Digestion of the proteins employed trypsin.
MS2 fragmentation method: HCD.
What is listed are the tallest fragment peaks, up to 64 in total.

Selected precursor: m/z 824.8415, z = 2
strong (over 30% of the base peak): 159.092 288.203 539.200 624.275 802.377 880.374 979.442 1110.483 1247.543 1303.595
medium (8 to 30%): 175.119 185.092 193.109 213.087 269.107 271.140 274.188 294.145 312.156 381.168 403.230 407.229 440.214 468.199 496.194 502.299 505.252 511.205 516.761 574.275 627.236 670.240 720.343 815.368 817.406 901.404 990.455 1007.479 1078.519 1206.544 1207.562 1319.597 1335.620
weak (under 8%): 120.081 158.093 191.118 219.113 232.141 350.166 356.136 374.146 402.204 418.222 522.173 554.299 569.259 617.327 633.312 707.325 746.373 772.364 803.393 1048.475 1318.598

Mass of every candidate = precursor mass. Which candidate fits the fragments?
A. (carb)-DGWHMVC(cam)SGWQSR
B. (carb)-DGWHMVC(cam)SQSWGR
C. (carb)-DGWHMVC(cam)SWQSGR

(carb)-DGWHMVC(cam)SQSWGR (B).

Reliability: 99%
Peak labels: y1-NH3 158.093 | Imm-W 159.092 | y1 175.119 | y2 232.141 | internal HM 269.107 | a3 374.146 | internal GWH 381.168 | y3 418.222 | y4 505.252 | a4 511.205 | b4 539.200 | y10++ 624.275 | y5 633.312 | b5 670.240 | y6 720.343 | y7 880.374 | y8 979.442 | y9 1110.483 | y10 1247.543